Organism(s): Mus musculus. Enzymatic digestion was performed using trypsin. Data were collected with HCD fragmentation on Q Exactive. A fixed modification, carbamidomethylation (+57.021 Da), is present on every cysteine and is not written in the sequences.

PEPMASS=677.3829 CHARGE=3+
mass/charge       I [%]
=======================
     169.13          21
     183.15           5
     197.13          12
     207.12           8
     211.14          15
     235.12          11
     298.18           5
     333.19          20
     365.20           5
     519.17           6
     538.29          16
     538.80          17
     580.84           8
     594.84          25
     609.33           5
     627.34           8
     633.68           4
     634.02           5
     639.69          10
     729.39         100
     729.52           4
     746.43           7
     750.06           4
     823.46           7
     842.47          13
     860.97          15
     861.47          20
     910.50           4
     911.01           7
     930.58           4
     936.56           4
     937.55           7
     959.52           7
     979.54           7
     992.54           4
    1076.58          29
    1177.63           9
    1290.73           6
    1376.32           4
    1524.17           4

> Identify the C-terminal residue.
R, that is, arginine.

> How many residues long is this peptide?
Residue count: 19.

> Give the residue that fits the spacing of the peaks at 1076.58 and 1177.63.
The residue matching the gap of 101.05 is threonine (T), residue mass 101.05.

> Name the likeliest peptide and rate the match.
{"IPVTESILTPHIPALDGTR": "99%"}

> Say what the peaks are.
333.19 y3, 729.39 y7, 365.20 y7^2, 842.47 y8, 979.54 y9, 1076.58 y10, 538.80 y10^2, 1177.63 y11, 1290.73 y12, 860.97 y16^2, 910.50 y17^2, 639.69 y18^3, 211.14 b2, 627.34 b6, 594.84 b11^2, 609.33 b6-H2O, 183.15 a2, 169.13 internal PV-CO, 197.13 internal PV, 207.12 internal PH-CO, 235.12 internal PH, 298.18 internal PVT, 861.47 y16^2 M+1, 911.01 y17^2 M+1